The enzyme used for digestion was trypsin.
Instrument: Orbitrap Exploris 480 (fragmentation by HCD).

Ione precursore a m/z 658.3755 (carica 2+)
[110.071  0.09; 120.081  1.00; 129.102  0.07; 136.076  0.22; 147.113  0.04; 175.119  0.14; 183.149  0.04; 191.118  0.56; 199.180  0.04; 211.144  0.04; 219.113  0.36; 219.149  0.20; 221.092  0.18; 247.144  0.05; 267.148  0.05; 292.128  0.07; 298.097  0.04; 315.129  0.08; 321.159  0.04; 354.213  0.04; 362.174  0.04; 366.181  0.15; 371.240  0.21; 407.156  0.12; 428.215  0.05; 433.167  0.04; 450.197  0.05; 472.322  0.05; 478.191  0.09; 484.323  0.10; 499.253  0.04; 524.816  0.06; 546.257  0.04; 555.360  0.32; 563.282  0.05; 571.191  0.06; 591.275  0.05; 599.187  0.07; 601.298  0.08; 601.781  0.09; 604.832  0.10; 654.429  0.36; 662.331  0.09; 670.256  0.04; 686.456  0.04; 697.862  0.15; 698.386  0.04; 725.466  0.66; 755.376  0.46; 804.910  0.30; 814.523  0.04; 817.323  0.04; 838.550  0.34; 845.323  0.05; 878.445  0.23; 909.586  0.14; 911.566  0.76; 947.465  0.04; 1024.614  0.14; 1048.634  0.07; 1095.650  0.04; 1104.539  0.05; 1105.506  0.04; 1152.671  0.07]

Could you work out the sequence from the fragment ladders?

A precursor at m/z 658.3755 with charge 2+ means a neutral mass of 1314.736 Da.

The y ladder begins at 19.018 (water plus a proton) and is read from the C-terminus:
y1 175.119: +156.101 = R
y3 371.240: +196.121 = a gap that could be P + V
y4 484.323: +113.083 = L/I
y5 555.360: +71.037 = A
y6 654.429: +99.069 = V
y7 725.466: +71.037 = A
y8 838.550: +113.084 = L/I
y9 909.586: +71.036 = A
y10 1024.614: +115.028 = D
y11 1095.650: +71.036 = A
y12 1152.671: +57.021 = G
Whole peptide (MH+) minus the last y ion: 163.07 = Y

b ladder (N-terminus first), start = proton (1.007):
b2 221.092: +220.085 = a gap that could be G + Y
b3 292.128: +71.036 = A
b4 407.156: +115.028 = D
b5 478.191: +71.035 = A
b6 591.275: +113.084 = L/I

These steps get as far as YGADALAVAL{196.121}R, leaving the gaps open. Mass does not tell L from I, so L stands for either.

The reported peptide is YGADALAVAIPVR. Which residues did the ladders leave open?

PV accounts for the 196.121 gap (calc. 196.121).
Whole peptide: calculated 1314.730 Da, measured 1314.736.

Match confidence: 99%
Peaks accounted for:
immonium Y	136.076
y1	175.119
b2	221.092
b3	292.128
internal GADA	315.129
y3-NH3	354.213
y3	371.240
b4	407.156
a5	450.197
b5	478.191
y4	484.323
y5	555.360
a6	563.282
b6	591.275
y6	654.429
y7	725.466
y8	838.550
y9	909.586
y10	1024.614
y11	1095.650
y12	1152.671
Probably mixed in: AFFVDADC(cam)HPQTIALIR (3+, m/z 658.67): b2 219.113, b3 366.181, y4 472.322, y6 686.456, y8 911.566